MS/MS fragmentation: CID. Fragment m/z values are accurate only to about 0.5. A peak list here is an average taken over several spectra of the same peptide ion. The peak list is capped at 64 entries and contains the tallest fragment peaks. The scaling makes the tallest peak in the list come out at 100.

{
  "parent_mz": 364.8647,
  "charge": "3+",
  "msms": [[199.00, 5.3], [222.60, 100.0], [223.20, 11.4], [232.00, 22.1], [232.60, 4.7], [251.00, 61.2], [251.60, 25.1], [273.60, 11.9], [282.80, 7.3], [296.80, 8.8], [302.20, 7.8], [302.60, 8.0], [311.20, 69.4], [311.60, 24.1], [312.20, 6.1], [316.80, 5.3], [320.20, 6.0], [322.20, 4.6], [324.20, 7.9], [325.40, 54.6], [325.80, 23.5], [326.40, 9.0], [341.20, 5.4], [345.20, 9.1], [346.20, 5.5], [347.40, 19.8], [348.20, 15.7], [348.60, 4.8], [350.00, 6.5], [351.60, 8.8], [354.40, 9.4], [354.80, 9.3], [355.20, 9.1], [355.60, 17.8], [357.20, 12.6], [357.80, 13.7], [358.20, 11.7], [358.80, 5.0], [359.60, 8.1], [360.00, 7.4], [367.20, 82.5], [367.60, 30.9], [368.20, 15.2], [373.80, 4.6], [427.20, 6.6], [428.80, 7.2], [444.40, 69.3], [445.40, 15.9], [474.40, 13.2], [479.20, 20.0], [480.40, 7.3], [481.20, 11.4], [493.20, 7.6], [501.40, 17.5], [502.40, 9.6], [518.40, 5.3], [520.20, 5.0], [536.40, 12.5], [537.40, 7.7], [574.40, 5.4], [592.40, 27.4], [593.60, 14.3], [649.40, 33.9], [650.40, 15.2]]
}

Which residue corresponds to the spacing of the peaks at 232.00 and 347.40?
The distance between the peaks is 115.40, which fits the residue mass of aspartate (D), 115.03.

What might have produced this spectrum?
VHLEIGPDGR
How sure: almost certain

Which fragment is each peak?
  222.60 y4^2
  444.40 y4
  251.00 y5^2
  325.40 b6^2
  649.40 b6
  592.40 b5
  232.00 y2
  479.20 b4
  347.40 y3
  501.40 y5
  445.40 y4 13C
  650.40 b6 13C
  593.60 b5 13C
  296.80 b5^2
  480.40 b4 13C
  428.80 y8^2
  427.20 y4-NH3
  574.40 b5-H2O
  373.80 b7^2
  322.20 a3

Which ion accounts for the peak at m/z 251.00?
mz=251.00; ion=y5^2; description=the last 5 residues (GPDGR), charge 2+

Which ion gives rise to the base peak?
The ion y4^2 gives the peak at m/z 222.60; it corresponds to the last 4 residues (PDGR), charge 2+.

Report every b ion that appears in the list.
b4, b5, b6 and b7.